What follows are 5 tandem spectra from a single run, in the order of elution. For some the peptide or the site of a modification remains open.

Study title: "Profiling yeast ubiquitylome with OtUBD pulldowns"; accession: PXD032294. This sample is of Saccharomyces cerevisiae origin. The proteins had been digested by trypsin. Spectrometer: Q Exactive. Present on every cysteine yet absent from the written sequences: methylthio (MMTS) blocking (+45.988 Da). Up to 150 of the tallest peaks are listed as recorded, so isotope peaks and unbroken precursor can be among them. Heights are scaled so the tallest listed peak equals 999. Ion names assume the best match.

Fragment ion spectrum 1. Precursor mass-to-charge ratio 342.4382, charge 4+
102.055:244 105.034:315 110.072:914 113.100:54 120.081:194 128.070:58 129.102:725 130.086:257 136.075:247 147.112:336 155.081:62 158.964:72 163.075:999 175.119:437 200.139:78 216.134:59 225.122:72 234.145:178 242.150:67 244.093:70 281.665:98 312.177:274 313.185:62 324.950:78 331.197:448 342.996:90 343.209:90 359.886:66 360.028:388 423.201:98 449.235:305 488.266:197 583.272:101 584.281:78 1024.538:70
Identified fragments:
102.055  immonium E
110.072  immonium H
129.102  y1-H2O
130.086  y1-NH3
147.112  y1
216.134  y2-H2O
234.145  y2
313.185  y3-H2O
331.197  y3
423.201  int. GLHD
583.272  y5
Match: KVKEEGLHDPSK - fairly high, 90%
Modified residues: none
Molecular formula: C59H99N17O20
Calculated monoisotopic mass: 1365.7252 Da
Explained intensity: 43%
Backbone bonds with an ion: 4 of 11
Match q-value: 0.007
Precursor neutral mass: 1365.724 Da

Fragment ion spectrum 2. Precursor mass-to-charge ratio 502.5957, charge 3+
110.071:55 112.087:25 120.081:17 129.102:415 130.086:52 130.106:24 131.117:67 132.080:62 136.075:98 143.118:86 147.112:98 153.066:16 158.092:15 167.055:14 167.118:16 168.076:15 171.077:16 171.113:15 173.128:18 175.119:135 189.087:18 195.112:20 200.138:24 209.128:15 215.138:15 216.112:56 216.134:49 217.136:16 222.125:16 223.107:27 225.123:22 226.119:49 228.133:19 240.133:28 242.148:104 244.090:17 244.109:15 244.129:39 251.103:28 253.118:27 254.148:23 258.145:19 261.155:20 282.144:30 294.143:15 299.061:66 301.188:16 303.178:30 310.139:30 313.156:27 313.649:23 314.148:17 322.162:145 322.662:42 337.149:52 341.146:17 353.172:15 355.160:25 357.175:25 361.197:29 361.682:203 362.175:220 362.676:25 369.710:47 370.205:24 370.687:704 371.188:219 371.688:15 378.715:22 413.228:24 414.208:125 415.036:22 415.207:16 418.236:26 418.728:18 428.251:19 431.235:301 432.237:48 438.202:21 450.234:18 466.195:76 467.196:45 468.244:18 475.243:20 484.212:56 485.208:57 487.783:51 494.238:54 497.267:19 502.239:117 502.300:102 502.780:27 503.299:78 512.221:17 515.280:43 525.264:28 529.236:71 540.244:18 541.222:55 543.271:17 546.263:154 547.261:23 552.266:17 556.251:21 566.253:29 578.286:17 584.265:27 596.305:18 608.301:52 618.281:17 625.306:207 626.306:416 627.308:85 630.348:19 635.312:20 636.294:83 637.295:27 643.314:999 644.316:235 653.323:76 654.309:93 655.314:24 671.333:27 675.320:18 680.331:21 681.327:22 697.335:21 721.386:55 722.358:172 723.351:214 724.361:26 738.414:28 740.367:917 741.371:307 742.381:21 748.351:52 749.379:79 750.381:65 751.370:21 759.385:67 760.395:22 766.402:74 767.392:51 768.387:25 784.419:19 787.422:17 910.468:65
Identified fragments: none made
Match: none found
Precursor neutral mass: 1504.765 Da

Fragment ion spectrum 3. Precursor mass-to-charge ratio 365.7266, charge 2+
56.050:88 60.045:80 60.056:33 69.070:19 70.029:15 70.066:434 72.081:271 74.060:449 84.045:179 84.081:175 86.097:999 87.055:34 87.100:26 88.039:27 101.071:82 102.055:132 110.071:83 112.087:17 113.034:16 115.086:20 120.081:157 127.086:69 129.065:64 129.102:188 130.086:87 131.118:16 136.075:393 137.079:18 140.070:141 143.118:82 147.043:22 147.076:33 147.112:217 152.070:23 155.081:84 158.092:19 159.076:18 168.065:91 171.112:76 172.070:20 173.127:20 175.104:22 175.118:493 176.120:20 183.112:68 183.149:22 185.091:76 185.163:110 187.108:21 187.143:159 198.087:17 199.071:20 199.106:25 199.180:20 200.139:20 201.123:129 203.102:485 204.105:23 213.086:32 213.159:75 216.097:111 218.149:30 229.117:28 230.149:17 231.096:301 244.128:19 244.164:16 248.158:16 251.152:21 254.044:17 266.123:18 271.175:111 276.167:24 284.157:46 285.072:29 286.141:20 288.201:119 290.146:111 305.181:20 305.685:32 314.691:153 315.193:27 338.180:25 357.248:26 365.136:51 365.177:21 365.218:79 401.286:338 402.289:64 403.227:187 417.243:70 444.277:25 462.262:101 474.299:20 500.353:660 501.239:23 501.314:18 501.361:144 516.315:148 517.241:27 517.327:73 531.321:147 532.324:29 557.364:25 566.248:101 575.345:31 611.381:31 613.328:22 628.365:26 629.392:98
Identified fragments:
60.045  immonium S
70.066  immonium P
74.060  a1
84.081  immonium K-NH3
86.097  immonium L/I
87.100  immonium L/I iso1
129.102  y1-H2O
130.086  y1-NH3
147.112  y1
230.149  b2
244.164  y2
251.152  y5^2
284.157  b6-NH3^2
444.277  y4
611.381  y6-H2O
629.392  y6
Match: TKGISPK - low, 45%
Precursor neutral mass: 729.439 Da

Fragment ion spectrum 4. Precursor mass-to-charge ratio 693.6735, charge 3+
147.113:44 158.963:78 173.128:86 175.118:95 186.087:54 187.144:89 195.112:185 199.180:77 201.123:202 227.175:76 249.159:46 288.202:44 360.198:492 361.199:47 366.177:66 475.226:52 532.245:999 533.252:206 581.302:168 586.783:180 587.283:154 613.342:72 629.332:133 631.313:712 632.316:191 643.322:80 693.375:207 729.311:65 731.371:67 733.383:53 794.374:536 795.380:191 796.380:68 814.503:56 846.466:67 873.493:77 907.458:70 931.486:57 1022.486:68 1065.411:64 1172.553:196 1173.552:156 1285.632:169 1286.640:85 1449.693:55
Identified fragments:
175.118  y1
186.087  int. GQ
360.198  y3
361.199  y3 iso1
366.177  int. DIH
475.226  y4
532.245  y5
533.252  y5 iso1
581.302  b5
586.783  b10^2
587.283  b10^2 iso1
631.313  y6
632.316  y6 iso1
643.322  b11^2
794.374  y7
795.380  y7 iso1
796.380  y7 iso2
907.458  y8
1022.486  y9
1172.553  b10
1173.552  b10 iso1
1285.632  b11
1286.640  b11 iso1
Match: SKDIHIDTFDLYVGDGQR - high, 99%
Modified residues: none
Molecular formula: C91H139N25O31
Calculated monoisotopic mass: 2078.0069 Da
Explained intensity: 73%
Backbone bonds with an ion: 9 of 17
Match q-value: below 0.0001
Precursor neutral mass: 2077.999 Da

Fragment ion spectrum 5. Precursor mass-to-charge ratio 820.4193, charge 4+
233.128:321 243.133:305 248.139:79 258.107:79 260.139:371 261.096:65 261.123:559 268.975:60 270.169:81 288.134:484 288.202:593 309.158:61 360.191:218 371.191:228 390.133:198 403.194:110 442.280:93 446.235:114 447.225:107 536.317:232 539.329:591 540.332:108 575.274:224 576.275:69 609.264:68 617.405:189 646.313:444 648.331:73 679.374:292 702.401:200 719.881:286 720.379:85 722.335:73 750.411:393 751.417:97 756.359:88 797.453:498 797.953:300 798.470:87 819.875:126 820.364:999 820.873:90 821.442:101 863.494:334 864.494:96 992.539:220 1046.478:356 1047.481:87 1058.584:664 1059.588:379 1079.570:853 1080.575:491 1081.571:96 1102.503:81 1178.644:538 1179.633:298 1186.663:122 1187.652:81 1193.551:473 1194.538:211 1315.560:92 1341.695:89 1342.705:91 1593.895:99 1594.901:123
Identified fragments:
243.133  b2
371.191  b3
617.405  y5
797.453  y14^2
797.953  y14^2 iso1
1058.584  y9
1059.588  y9 iso1
1593.895  y14
1594.901  y14 iso1
Match: IEQFMEEMYQDKLPPNVKPNETPIFLK - low, 60%
Precursor neutral mass: 3277.648 Da